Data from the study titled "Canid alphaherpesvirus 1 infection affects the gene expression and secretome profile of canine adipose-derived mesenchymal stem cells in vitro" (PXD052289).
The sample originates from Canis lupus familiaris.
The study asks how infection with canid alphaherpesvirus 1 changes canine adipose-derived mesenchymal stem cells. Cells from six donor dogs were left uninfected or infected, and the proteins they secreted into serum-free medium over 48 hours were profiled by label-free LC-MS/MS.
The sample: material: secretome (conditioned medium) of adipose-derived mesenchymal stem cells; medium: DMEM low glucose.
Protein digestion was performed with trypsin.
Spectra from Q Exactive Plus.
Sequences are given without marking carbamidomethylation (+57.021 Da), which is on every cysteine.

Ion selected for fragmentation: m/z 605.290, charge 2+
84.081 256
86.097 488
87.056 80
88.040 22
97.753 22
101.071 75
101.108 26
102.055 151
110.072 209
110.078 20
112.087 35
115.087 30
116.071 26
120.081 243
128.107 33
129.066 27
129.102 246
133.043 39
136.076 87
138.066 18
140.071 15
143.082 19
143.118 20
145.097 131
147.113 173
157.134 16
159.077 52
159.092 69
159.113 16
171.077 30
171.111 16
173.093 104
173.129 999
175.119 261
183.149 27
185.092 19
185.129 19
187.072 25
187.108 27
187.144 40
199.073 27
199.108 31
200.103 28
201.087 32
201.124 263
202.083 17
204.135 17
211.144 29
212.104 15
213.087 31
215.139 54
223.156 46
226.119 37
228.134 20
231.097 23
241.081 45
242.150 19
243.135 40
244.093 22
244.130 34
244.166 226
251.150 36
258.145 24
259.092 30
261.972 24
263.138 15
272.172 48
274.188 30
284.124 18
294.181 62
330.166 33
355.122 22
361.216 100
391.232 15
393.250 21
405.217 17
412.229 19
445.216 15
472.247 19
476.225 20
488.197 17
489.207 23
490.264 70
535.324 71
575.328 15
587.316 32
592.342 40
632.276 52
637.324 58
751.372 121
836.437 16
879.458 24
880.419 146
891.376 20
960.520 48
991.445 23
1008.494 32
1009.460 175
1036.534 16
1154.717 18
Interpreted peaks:
175.119: y1 +R
274.188: y2 +V
361.216: y3 +S
490.264: y4 +E
637.324: y5 +F
751.372: y6 +N
880.419: y7 +E
1009.460: y8 +E
201.124: b2 +SL
330.166: b3 +E
472.247: y4-H2O
991.445: y8-H2O
173.129: a2
159.113: internal-SV-CO
187.108: internal-SV
215.139: internal-LE-CO
231.097: internal-EE-CO
241.081: internal-EE-H2O
243.135: internal-LE
244.093: internal-EN
259.092: internal-EE
86.097: Imm-L/I
87.056: Imm-N
102.055: Imm-E
112.087: Imm-R-NH3
120.081: Imm-F
Rank 1: SLEENFESVR
Estimated confidence: 99%
Modified residues: none | Calculated mass: 1208.5673 Da | Intensity explained: 52% | Cleavages seen: 8 of 9 | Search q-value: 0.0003 | Taxon: Canis lupus | Order not shown by the fragments: S1-L2